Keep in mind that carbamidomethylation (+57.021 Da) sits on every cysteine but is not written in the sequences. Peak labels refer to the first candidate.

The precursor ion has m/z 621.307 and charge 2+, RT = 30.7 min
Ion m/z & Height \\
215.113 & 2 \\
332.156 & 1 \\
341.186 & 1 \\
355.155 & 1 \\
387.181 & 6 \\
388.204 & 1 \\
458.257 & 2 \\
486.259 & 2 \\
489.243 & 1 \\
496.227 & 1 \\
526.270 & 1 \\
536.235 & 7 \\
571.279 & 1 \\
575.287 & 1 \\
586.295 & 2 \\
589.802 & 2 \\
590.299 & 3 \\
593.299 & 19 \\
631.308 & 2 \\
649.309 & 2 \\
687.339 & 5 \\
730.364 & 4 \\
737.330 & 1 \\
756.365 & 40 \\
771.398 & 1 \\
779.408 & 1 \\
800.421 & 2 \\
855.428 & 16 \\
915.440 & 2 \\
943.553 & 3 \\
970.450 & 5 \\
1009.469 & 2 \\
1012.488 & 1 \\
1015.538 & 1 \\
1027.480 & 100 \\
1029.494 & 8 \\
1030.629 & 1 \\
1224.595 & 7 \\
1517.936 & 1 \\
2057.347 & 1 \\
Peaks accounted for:
y(5) 593.299
y(6) +Y 756.365
y(7) +V 855.428
y(8) +D 970.450
y(9) +G 1027.480
b(4) 387.181
b(5) +V 486.259
b(6) +Y 649.309
y(5)-18 575.287
y(9)-18 1009.469
b(6)-18 631.308
a(5) 458.257
Putative peptide: TIGDVYGFVDR (very strong)
Modified residues: none; Chemical formula: C56H84N14O18; Intensity explained: 75%; Protein's organism: Periconia digitata; Observed mass: 1240.599 Da; Stretches of unproven order: T1-I2, G7-R11

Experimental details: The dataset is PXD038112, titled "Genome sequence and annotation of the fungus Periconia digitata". The sample material stems from Periconia digitata. The enzyme used for digestion was trypsin. The experiment used timsTOF Pro as its mass spectrometer.